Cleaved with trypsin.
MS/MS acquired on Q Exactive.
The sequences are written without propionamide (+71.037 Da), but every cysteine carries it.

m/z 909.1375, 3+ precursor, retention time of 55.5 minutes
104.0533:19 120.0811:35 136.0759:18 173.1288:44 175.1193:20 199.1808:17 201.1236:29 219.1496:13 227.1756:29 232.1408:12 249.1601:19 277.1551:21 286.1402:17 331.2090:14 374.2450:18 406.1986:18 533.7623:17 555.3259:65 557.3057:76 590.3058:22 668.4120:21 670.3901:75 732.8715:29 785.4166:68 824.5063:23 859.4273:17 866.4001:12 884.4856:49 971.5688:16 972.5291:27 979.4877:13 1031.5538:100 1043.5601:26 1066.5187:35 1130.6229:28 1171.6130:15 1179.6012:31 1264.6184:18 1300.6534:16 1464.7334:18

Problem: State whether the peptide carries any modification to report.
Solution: No, nothing to report.

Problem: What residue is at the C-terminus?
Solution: Arginine [R].

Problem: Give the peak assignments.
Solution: 175.1193: y1, 232.1408: y2, 331.2090: y3, 557.3057: y5, 670.3901: y6, 785.4166: y7, 884.4856: y8, 1031.5538: y9, 1130.6229: y10, 201.1236: b2, 1066.5187: b10, 533.7623: b10²⁺, 1179.6012: b11, 590.3058: b11²⁺, 1464.7334: b14, 732.8715: b14²⁺, 173.1288: a2, 199.1808: int LL-CO, 227.1756: int LL, 286.1402: int LGD, 104.0533: Imm-M, 120.0811: Imm-F

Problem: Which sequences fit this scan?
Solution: TVGITEHAQELLGDMVFVDLPEVGR, 99%

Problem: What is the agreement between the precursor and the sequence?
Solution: Calculated m/z: 909.1337; error: +4.2 ppm.